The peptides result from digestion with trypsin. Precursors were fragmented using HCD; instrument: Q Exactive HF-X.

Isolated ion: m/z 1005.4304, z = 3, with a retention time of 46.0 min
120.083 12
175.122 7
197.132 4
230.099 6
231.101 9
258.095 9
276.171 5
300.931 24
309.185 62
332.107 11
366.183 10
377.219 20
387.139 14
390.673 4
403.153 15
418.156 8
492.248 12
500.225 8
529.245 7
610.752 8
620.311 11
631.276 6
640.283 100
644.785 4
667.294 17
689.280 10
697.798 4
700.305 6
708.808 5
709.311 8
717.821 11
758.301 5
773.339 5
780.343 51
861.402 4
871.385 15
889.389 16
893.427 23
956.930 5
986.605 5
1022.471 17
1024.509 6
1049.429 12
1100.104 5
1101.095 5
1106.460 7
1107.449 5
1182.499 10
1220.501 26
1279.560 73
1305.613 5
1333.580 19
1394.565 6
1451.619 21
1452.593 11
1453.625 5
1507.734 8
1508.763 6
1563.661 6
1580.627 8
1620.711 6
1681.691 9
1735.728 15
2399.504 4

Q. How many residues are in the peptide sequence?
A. It has 25 residues.

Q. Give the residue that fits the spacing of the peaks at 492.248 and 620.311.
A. Spacing 128.063 -> glutamine (Q), residue mass 128.059.

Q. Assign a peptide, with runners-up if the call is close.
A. DLHYC[Carbamidomethyl]SIC[Carbamidomethyl]GNITEGDPC[Carbamidomethyl]EIC[Carbamidomethyl]QDTTR (0.99)

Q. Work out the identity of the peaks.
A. {"175.122": "y1", "230.099": "internal-PC[Carbamidomethyl]-CO", "231.101": "internal-TE", "258.095": "internal-PC[Carbamidomethyl]", "276.171": "y2", "332.107": "internal-C[Carbamidomethyl]GN", "366.183": "b3", "377.219": "y3", "387.139": "internal-PC[Carbamidomethyl]E", "390.673": "y6^2", "403.153": "internal-TEGD", "492.248": "y4", "500.225": "internal-PC[Carbamidomethyl]EI", "529.245": "b4", "610.752": "b10^2", "620.311": "y5", "631.276": "y10-H2O^2", "640.283": "y10^2", "667.294": "b11^2", "689.280": "b5", "697.798": "y11^2", "708.808": "b12-H2O^2", "709.311": "b12-NH3^2", "717.821": "b12^2", "758.301": "b6-H2O", "773.339": "b13-H2O^2", "780.343": "y6", "861.402": "a7", "871.385": "b7-H2O", "889.389": "b7", "893.427": "y7", "1022.471": "y8", "1049.429": "b8", "1106.460": "b9", "1182.499": "y9", "1220.501": "b10", "1279.560": "y10", "1333.580": "b11", "1451.619": "y12", "1563.661": "b13", "1620.711": "b14", "1681.691": "y14", "1735.728": "b15"}

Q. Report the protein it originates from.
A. Recombination protein RecR (recR, A0AAW8R5T0, Carnobacterium divergens), residues 53 to 77.